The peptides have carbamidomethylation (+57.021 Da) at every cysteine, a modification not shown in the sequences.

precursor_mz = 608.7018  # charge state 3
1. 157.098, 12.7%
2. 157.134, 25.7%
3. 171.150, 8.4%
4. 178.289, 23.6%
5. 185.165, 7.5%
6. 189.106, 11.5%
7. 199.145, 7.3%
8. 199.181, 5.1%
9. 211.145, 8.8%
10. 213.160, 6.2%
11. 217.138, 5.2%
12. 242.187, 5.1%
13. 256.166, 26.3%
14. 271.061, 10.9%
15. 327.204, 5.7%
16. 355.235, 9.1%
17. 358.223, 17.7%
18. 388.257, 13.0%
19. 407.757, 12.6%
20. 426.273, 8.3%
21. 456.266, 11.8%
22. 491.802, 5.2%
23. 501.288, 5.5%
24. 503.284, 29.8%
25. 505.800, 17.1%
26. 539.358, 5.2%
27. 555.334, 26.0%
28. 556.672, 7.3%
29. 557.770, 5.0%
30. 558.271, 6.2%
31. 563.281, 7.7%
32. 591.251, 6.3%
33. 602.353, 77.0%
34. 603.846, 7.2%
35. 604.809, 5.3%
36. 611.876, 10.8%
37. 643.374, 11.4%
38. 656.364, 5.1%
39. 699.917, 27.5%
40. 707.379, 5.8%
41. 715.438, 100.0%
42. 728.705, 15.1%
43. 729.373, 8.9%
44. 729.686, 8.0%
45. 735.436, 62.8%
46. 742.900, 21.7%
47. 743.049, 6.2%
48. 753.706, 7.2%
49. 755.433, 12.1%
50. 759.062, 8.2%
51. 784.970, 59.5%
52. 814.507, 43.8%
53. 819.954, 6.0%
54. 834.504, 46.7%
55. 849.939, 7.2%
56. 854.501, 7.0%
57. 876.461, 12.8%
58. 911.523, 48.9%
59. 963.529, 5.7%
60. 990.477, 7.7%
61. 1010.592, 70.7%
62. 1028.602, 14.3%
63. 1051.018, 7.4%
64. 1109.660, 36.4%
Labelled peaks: no ion series assigned
Potential peptides: unidentified
Neutral mass: 1823.084 Da

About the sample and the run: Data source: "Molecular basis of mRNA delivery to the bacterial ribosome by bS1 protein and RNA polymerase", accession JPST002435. The sample is from Escherichia coli. Experimental condition: fraction: peptide SEC fraction 8. The peptides come from proteins digested with trypsin. The spectra come from Orbitrap Fusion Lumos, and fragmentation was by HCD.